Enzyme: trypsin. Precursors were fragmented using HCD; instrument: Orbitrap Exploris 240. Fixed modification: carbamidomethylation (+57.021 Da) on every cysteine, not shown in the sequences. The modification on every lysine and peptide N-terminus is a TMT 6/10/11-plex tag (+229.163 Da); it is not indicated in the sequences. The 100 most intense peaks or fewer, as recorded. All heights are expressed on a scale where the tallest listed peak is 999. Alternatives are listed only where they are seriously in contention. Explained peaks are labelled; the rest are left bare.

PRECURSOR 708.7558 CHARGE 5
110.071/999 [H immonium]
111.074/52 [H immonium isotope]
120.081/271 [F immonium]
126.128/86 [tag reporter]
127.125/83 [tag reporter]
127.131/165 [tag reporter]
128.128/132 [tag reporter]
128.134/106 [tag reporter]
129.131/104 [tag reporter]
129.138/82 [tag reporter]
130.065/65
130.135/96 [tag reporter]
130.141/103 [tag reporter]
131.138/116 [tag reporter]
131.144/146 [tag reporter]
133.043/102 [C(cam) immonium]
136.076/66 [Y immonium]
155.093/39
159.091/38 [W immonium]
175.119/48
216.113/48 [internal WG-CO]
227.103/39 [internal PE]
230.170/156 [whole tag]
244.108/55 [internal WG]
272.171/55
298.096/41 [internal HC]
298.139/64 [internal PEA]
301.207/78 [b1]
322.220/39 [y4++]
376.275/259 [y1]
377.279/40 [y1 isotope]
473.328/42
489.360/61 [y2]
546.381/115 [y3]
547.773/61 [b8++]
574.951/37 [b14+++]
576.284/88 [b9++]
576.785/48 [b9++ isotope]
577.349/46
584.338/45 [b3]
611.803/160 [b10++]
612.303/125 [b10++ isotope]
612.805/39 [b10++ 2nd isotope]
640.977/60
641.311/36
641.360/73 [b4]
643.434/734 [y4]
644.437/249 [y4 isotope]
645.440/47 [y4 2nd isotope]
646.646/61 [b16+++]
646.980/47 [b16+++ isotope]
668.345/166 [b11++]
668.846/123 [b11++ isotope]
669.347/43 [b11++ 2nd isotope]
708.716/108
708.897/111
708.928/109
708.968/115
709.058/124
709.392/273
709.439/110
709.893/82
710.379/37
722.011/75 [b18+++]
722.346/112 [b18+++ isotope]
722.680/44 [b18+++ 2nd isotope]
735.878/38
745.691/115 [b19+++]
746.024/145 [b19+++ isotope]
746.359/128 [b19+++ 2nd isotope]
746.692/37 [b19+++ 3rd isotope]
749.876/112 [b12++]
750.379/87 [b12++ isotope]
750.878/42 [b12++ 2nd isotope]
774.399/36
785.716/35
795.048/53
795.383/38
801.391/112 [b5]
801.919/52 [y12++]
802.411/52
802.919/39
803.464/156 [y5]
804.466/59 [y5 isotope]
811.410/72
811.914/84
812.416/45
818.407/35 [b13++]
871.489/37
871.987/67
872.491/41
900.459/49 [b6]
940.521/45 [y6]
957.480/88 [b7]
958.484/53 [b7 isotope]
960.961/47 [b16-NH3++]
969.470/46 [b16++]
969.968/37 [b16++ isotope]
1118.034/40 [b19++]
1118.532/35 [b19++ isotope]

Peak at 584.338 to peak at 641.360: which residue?
The step is 57.022; glycine (G) has residue mass 57.021 and matches it.

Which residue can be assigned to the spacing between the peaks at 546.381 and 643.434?
Peak-to-peak difference 97.053; matches proline (P), residue mass 97.053.

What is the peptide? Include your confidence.
APWGCVGHGALYHSQSPEAFFAHCPGIK
Confidence: high
Not ruled out: -

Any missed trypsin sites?
None.

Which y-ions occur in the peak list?
y1, y2, y3, y4, y5, y6 and y12.

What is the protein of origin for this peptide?
2-oxoisovalerate dehydrogenase subunit beta, mitochondrial (Bckdhb, Q6P3A8), residues 182 to 209.